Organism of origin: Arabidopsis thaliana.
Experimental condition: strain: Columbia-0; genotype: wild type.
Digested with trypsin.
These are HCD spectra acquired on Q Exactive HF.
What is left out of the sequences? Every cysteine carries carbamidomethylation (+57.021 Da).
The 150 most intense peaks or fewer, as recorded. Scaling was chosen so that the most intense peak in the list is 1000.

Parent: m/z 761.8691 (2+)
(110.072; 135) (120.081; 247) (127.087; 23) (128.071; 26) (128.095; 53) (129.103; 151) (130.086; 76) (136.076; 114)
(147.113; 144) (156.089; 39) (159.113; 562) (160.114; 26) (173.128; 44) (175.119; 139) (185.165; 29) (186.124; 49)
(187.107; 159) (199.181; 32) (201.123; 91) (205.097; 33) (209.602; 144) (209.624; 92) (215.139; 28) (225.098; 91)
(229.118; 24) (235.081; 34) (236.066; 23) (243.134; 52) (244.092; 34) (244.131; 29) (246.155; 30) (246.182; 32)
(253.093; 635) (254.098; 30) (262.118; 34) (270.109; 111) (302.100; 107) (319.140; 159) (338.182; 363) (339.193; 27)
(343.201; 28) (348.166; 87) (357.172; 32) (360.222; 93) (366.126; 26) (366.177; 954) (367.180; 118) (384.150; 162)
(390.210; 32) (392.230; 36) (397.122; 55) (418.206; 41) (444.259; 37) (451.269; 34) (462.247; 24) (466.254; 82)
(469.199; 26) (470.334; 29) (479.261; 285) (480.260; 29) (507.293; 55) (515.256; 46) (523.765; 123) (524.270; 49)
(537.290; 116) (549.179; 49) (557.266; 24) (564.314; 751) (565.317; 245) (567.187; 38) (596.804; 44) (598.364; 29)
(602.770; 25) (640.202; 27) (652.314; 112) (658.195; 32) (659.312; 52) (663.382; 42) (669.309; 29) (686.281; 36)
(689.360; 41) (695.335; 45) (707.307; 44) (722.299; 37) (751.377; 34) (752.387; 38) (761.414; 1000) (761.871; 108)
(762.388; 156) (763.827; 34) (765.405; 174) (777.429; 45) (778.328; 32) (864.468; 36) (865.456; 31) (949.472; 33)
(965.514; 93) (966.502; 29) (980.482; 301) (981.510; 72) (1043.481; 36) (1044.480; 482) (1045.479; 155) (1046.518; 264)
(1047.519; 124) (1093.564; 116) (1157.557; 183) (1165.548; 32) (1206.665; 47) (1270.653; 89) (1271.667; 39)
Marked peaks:
110.072 imm(H)
120.081 imm(F)
136.076 imm(Y)
175.119 y1
225.098 a2
235.081 b2-H2O
253.093 b2
254.098 b2 13C
338.182 y2
348.166 b3-H2O
366.177 b3
367.180 b3 13C
451.269 a4
479.261 b4
707.307 internal PTM(ox)FVD
761.871 prec 2+
980.482 y8-CH4SO
1044.480 y8
1045.479 y8 13C
1093.564 y9-CH4SO
1157.557 y9
1270.653 y10
1271.667 y10 13C
Potential peptides: {"DHLLPTM(ox)FVDYR": "probable, 90%"}
PTMs: oxidation on M7; Formula: C69H103N17O20S; Calculated mass: 1521.7286 Da; Mass error: -3.3 ppm; Share of listed intensity explained: 39%; Bonds covered: 5 of 11; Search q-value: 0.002